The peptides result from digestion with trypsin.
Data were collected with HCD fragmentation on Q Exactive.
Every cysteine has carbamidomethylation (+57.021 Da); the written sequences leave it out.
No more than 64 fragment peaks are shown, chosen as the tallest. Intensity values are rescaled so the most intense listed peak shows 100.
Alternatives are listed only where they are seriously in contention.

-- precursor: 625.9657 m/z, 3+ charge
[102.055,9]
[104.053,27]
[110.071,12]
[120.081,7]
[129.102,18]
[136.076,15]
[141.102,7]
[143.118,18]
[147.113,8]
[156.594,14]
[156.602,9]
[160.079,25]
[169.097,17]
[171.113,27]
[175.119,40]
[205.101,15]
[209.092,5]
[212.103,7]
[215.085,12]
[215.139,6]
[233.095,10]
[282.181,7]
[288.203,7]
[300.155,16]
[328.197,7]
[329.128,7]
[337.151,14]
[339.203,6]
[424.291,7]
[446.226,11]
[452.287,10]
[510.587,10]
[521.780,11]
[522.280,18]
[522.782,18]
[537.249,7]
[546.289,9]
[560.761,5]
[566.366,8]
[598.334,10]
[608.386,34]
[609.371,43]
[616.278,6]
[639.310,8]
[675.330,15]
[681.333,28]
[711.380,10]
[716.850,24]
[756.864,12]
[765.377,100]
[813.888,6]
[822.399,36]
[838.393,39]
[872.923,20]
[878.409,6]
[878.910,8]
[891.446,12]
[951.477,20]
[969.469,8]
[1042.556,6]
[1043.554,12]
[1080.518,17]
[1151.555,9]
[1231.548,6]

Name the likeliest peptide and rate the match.
MTNPAIQNDFSYYRR
Assignment confidence: 0.99

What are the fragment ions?
* 765.377 = y12++
* 175.119 = y1
* 822.399 = y13++
* 681.333 = y10++
* 104.053 = immonium M
* 716.850 = y11++
* 872.923 = y14++
* 169.097 = int PA
* 136.076 = immonium Y
* 205.101 = a2
* 891.446 = y6
* 215.085 = b2-H2O
* 756.864 = y12-NH3++
* 446.226 = y6++
* 510.587 = y12+++
* 233.095 = b2
* 639.310 = int PAIQND
* 141.102 = int PA-CO
* 282.181 = int PAI
* 212.103 = int NP
* 329.128 = b3-H2O
* 120.081 = immonium F
* 616.278 = y9-NH3++
* 1231.548 = y9-NH3
* 813.888 = y13-NH3++
* 560.761 = y8++